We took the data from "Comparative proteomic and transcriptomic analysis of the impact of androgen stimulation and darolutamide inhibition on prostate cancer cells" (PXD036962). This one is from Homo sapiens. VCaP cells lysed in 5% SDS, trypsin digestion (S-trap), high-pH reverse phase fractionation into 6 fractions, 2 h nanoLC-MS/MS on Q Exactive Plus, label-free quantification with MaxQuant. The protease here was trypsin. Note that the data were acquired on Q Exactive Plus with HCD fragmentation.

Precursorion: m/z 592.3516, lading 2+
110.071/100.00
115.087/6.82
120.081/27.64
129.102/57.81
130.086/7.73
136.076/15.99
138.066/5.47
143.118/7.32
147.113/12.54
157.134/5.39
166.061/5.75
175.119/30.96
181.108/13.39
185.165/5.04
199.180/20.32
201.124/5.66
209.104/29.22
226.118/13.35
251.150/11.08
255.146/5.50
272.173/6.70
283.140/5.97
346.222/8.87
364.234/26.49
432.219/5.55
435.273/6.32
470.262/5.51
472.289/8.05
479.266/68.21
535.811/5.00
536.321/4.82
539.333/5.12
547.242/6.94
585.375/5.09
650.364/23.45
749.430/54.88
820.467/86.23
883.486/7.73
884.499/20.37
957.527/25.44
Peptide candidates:
#1 LLHAVNTFLR	secure, 99%
Mods: none; Chemical formula: C55H90N16O13; Calculated monoisotopic mass: 1182.6873 Da; Share of listed intensity explained: 71%; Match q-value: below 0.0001; Species: Homo sapiens; Measured neutral mass: 1182.689 Da; Order not shown by the fragments: F8-L9
Annotation:
110.07,Imm-H
120.08,Imm-F
175.12,y1
181.11,HA-CO internal
199.18,a2
209.10,HA internal
251.15,LH internal
346.22,b3-H2O
364.23,b3
435.27,b4
470.26,y8-H2O++
479.27,y8++
535.81,y9++
536.32,y4
650.36,y5
749.43,b7
820.47,y7
957.53,y8